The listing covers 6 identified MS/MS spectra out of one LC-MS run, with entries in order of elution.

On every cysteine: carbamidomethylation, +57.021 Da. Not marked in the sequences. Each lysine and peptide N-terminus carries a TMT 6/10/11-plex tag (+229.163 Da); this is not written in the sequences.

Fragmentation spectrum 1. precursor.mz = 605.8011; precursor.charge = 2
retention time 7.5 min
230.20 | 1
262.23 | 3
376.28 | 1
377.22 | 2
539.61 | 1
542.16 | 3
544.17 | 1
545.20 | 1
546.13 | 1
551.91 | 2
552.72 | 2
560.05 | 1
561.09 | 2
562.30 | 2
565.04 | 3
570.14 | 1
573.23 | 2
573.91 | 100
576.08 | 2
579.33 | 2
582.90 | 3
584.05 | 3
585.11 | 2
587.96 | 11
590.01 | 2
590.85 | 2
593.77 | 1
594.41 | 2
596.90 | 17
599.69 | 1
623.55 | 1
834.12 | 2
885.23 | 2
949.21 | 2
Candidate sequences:
#1 M[+15.9949]PSASTESR (90%)
Ions assigned: 596.90: precursor-H2O 2+, 262.23: y2, 562.30: y5-NH3, 834.12: y8, 579.33: y5

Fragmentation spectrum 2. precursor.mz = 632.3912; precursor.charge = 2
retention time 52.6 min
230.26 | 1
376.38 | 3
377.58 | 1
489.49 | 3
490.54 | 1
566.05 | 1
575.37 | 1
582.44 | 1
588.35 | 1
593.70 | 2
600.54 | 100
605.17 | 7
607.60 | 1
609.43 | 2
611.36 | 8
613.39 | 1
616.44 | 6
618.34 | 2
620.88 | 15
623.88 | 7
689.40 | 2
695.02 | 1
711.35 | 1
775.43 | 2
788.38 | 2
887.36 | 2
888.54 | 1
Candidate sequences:
#1 M[+15.9949]VVAELK (99%)
Ions assigned: 600.54: y3-H2O, 376.38: y1, 489.49: y2, 689.40: y4, 490.54: y2 13C

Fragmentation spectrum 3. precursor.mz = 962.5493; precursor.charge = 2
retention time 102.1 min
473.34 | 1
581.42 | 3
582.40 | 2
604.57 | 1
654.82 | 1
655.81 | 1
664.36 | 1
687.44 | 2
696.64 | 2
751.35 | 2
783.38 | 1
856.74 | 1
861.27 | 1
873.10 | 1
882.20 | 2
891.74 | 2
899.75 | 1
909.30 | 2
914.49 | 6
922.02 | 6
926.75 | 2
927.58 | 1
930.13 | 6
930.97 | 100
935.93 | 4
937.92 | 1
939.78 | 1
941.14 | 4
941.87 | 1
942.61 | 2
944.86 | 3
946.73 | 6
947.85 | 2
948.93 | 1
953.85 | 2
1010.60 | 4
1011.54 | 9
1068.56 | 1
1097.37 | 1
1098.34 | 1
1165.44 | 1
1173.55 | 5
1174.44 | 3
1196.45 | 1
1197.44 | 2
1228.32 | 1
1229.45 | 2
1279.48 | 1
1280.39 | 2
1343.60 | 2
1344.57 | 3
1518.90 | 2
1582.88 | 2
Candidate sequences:
#1 LGPQASSQVVM[+15.9949]PPLVR (90%)
Ions assigned: 581.42: y5, 696.64: b5, 926.75: y8, 953.85: precursor-H2O 2+, 927.58: y8 13C

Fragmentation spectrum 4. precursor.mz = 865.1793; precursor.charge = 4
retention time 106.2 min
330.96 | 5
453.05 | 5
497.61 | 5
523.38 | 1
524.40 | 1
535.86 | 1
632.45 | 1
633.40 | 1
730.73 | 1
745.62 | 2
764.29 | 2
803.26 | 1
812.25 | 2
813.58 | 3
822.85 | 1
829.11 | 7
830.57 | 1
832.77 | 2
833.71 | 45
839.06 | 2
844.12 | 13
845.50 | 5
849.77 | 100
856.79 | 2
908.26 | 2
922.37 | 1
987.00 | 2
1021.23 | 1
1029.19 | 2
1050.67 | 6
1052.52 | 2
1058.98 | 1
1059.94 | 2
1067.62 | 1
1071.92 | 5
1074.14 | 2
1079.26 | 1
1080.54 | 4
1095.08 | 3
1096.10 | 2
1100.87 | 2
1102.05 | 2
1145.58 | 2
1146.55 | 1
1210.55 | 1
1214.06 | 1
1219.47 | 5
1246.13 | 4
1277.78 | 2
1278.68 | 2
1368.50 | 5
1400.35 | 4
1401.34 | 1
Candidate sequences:
#1 LM[+15.9949]AAM[+15.9949]EIFTAQQQEDIKDEDEREAR (90%)
Ions assigned: 1050.67: y15-H2O 2+, 453.05: y7 2+, 330.96: y5 2+, 1219.47: y18 2+, 1095.08: y16 2+, 1145.58: y17 2+, 1277.78: b18 2+

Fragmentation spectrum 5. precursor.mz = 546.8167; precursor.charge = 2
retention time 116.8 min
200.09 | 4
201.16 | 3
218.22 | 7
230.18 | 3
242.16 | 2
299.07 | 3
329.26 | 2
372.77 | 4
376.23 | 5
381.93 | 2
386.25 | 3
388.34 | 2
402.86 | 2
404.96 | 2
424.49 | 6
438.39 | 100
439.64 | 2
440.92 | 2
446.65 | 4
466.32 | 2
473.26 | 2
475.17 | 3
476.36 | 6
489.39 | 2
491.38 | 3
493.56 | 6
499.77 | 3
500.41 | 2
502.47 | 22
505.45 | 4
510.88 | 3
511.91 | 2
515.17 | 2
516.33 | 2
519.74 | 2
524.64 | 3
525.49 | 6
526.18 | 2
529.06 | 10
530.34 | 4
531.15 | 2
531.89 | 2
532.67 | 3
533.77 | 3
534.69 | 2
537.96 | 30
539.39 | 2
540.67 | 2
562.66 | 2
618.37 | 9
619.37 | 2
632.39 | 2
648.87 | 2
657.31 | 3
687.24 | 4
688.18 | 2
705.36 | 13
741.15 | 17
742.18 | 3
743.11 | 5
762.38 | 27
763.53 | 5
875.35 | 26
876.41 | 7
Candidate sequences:
#1 FQLSGLQA (98%)
Ions assigned: 537.96: precursor-H2O 2+, 762.38: b5, 875.35: b6, 705.36: b4, 618.37: b3, 876.41: b6 13C, 763.53: b5 13C, 200.09: y2-H2O, 475.17: y5, 619.37: b3 13C

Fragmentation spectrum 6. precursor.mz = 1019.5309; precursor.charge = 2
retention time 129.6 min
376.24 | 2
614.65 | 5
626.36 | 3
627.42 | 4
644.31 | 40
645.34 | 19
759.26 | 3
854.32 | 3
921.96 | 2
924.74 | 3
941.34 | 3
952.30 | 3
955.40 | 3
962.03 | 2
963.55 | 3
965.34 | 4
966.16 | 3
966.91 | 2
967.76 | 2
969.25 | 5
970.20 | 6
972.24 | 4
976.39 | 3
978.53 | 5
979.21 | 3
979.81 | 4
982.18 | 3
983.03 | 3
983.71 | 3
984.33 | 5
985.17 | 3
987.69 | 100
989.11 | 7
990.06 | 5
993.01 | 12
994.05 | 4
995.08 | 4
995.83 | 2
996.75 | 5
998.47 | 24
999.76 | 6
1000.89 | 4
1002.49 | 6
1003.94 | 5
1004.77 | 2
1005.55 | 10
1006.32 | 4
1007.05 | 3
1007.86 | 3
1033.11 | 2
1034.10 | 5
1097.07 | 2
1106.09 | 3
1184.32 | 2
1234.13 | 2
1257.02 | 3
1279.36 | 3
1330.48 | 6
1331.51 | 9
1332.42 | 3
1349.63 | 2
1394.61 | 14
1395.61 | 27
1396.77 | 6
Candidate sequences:
#1 AM[+15.9949]IEVEDFVDPNGK (90%)
Ions assigned: 644.31: y4, 645.34: y4 13C, 1394.61: b10, 1005.55: y7, 1331.51: y10-NH3, 627.42: y4-NH3, 759.26: y5, 626.36: y4-H2O, 1332.42: y10-NH3 13C, 376.24: y1

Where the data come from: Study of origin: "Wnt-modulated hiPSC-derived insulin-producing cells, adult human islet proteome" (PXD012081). Sampled organism(s): Homo sapiens. Experimental condition: run type: fraction series; material: hiPSC-derived pancreatic endocrine cells and adult pancreatic islets (mixed in TMT pool); extract: basic pH reversed-phase peptide fraction. Protease used: trypsin. Spectra were recorded on Orbitrap Fusion using CID fragmentation. Fragments were measured at unit resolution, so match them within 0.5 m/z.